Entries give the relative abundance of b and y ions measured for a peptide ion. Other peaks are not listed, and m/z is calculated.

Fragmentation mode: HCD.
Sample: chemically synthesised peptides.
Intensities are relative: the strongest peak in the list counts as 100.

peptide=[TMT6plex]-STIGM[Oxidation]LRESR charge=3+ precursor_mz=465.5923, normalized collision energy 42
  picco 735.391: 2 "b5"
  picco 588.355: 77 "b4"
  picco 567.313: 2 "b8²⁺"
  picco 531.334: 15 "b3"
  picco 418.250: 100 "b2"
  picco 391.194: 28 "y3"
  picco 330.693: 25 "y5²⁺"
  picco 317.202: 21 "b1"
  picco 274.151: 6 "y4²⁺"
  picco 262.151: 83 "y2"
  picco 175.119: 36 "y1"

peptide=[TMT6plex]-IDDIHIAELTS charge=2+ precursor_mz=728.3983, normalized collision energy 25
  picco 1007.572: 2 "b7"
  picco 936.535: 5 "b6"
  picco 883.488: 2 "y8"
  picco 823.451: 6 "b5"
  picco 686.392: 4 "b4"
  picco 675.877: 27 "b10²⁺"
  picco 633.345: 1 "y6"
  picco 625.353: 55 "b9²⁺"
  picco 573.308: 11 "b3"
  picco 568.811: 100 "b8²⁺"
  picco 520.261: 2 "y5"
  picco 504.290: 22 "b7²⁺"
  picco 468.771: 18 "b6²⁺"
  picco 458.281: 1 "b2"
  picco 449.224: 1 "y4"
  picco 412.229: 22 "b5²⁺"
  picco 320.182: 1 "y3"
  picco 207.098: 2 "y2"

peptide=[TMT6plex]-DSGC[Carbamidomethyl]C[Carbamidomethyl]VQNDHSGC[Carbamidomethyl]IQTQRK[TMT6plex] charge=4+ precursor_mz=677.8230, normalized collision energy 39
  picco 1306.710: 5 "y9"
  picco 1265.509: 8 "b9"
  picco 1219.678: 4 "y8"
  picco 1036.439: 7 "b7"
  picco 950.486: 5 "y14²⁺"
  picco 910.372: 4 "b14²⁺"
  picco 908.380: 18 "b6"
  picco 900.952: 7 "y13²⁺"
  picco 889.542: 4 "y5"
  picco 853.830: 3 "b13²⁺"
  picco 836.923: 21 "y12²⁺"
  picco 809.312: 53 "b5"
  picco 788.698: 2 "y18³⁺"
  picco 779.901: 20 "y11²⁺"
  picco 761.483: 3 "y4"
  picco 745.304: 3 "b11²⁺"
  picco 722.388: 58 "y10²⁺"
  picco 701.787: 2 "b10²⁺"
  picco 660.435: 2 "y3"
  picco 653.859: 100 "y9²⁺"
  picco 649.281: 47 "b4"
  picco 610.343: 44 "y8²⁺"
  picco 581.832: 5 "y7²⁺"
  picco 532.377: 2 "y2"
  picco 520.270: 2 "y11³⁺"
  picco 501.816: 4 "y6²⁺"
  picco 489.251: 26 "b3"
  picco 481.928: 9 "y10³⁺"
  picco 445.274: 3 "y5²⁺"
  picco 432.229: 7 "b2"
  picco 381.245: 2 "y4²⁺"
  picco 376.276: 18 "y1"
  picco 345.197: 19 "b1"
  picco 330.721: 3 "y3²⁺"

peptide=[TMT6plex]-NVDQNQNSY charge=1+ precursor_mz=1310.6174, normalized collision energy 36
  picco 1129.544: 3 "b8"
  picco 1042.511: 12 "b7"
  picco 928.469: 14 "b6"
  picco 800.410: 32 "b5"
  picco 686.367: 26 "b4"
  picco 558.308: 100 "b3"
  picco 443.282: 24 "b2"
  picco 344.213: 57 "b1"

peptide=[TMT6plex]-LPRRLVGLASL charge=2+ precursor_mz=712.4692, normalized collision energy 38
  picco 1081.684: 29 "y10"
  picco 828.530: 16 "y8"
  picco 752.509: 3 "b4"
  picco 672.429: 2 "y7"
  picco 646.922: 61 "b10²⁺"
  picco 603.406: 36 "b9²⁺"
  picco 596.408: 9 "b3"
  picco 567.887: 27 "b8²⁺"
  picco 541.346: 38 "y10²⁺"
  picco 511.345: 23 "b7²⁺"
  picco 482.835: 11 "b6²⁺"
  picco 440.307: 4 "b2"
  picco 433.300: 8 "b5²⁺"
  picco 343.254: 100 "b1"
  picco 290.171: 7 "y3"
  picco 219.134: 43 "y2"
  picco 132.102: 11 "y1"

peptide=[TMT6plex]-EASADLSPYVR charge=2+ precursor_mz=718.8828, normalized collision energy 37
  picco 1163.578: 9 "b9"
  picco 1078.553: 28 "y10"
  picco 1007.516: 13 "y9"
  picco 1000.515: 2 "b8"
  picco 920.484: 7 "y8"
  picco 903.462: 46 "b7"
  picco 849.446: 7 "y7"
  picco 816.430: 25 "b6"
  picco 734.420: 88 "y6"
  picco 703.346: 100 "b5"
  picco 621.336: 9 "y5"
  picco 588.319: 11 "b4"
  picco 534.303: 18 "y4"
  picco 517.282: 43 "b3"
  picco 437.251: 1 "y3"
  picco 430.250: 16 "b2"
  picco 359.213: 35 "b1"
  picco 274.187: 5 "y2"
  picco 175.119: 53 "y1"

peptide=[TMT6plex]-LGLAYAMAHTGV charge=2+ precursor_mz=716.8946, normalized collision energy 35
  picco 1020.575: 93 "b8"
  picco 949.538: 74 "b7"
  picco 818.497: 100 "b6"
  picco 747.460: 47 "b5"
  picco 658.355: 8 "b11²⁺"
  picco 629.844: 23 "b10²⁺"
  picco 584.397: 47 "b4"
  picco 579.321: 17 "b9²⁺"
  picco 513.360: 21 "b3"
  picco 484.251: 5 "y5"
  picco 413.214: 26 "y4"
  picco 400.276: 11 "b2"
  picco 343.254: 16 "b1"
  picco 276.155: 6 "y3"
  picco 175.108: 3 "y2"
  picco 118.086: 2 "y1"

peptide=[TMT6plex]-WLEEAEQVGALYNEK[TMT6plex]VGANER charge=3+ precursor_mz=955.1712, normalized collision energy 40
  picco 1748.949: 9 "y14"
  picco 1649.881: 28 "y13"
  picco 1592.859: 7 "y12"
  picco 1521.822: 8 "y11"
  picco 1408.738: 26 "y10"
  picco 1342.684: 11 "b10"
  picco 1271.647: 12 "b9"
  picco 1245.675: 26 "y9"
  picco 1224.632: 6 "y20²⁺"
  picco 1214.625: 19 "b8"
  picco 1131.632: 10 "y8"
  picco 1115.557: 56 "b7"
  picco 1002.589: 23 "y7"
  picco 987.498: 87 "b6"
  picco 939.008: 5 "y15²⁺"
  picco 874.978: 7 "y14²⁺"
  picco 858.456: 78 "b5"
  picco 825.444: 16 "y13²⁺"
  picco 787.419: 100 "b4"
  picco 761.415: 12 "y11²⁺"
  picco 704.873: 8 "y10²⁺"
  picco 658.376: 66 "b3"
  picco 645.331: 21 "y6"
  picco 623.341: 10 "y9²⁺"
  picco 566.320: 5 "y8²⁺"
  picco 546.263: 30 "y5"
  picco 529.334: 48 "b2"
  picco 501.798: 12 "y7²⁺"
  picco 489.242: 6 "y4"
  picco 418.204: 5 "y3"
  picco 416.250: 73 "b1"
  picco 304.162: 6 "y2"
  picco 245.124: 4 "y4²⁺"
  picco 175.119: 55 "y1"